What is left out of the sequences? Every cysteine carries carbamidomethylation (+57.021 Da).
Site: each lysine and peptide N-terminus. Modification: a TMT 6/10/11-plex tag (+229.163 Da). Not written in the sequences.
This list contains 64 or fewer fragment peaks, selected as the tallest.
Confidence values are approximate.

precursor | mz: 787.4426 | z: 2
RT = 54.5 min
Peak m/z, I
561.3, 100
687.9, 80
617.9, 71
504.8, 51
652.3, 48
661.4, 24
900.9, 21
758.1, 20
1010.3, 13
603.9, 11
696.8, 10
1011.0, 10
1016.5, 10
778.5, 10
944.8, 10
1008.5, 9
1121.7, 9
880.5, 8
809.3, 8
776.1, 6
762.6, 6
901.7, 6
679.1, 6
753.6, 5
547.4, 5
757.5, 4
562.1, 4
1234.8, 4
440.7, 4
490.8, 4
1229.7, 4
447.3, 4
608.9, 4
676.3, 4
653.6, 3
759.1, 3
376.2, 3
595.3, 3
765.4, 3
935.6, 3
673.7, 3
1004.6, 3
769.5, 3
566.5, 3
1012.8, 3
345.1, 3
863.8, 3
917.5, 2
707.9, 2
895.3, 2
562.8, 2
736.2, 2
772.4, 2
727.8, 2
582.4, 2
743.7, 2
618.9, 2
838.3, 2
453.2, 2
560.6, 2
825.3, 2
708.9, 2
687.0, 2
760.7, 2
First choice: DIHTLAQLISAY
Probability correct: 99%
Modifications: only the fixed ones
Formula: C69[13C]4H117N16[15N]O21
Precursor error: -0.5 ppm
Protein: Signal recognition particle subunit SRP72 (SRP72, O76094)
Protein's organism: Homo sapiens
Neutral mass: 1572.871 Da
Specificity: one end was not made by the enzyme
Order not shown by the fragments: I2-H3, T4-L5, A11-Y12
Explained peaks:
453.2	y4
566.5	y5 +L
765.4	y7 +AQ
1229.7	y11
345.1	b1 +D
595.3	b3 +IH
809.3	b5 +TL
880.5	b6 +A
1008.5	b7 +Q
504.8	b7(2+)
1121.7	b8 +L
561.3	b8(2+)
1234.8	b9 +I
617.9	b9(2+)
661.4	b10(2+) +S
676.3	y6-H2O
687.9	b11-H2O(2+)
778.5	precursor-H2O(2+)

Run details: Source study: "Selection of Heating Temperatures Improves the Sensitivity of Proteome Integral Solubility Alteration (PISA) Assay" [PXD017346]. Taxon: Homo sapiens. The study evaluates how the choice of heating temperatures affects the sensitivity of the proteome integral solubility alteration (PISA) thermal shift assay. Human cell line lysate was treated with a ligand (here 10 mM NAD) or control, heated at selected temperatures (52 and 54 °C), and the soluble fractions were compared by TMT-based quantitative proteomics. Lysates reduced (TCEP), alkylated (iodoacetamide), SP3 on-bead Lys-C/trypsin digestion, TMT labelling, pooling, high-pH reversed-phase fractionation into 24 fractions; LC-MS/MS with FAIMS on Orbitrap Fusion. Sample details: material: cell line lysate. Protease: trypsin. Recorded with CID fragmentation (instrument: Orbitrap Fusion). MS2 resolution: low (0.5 m/z tolerance).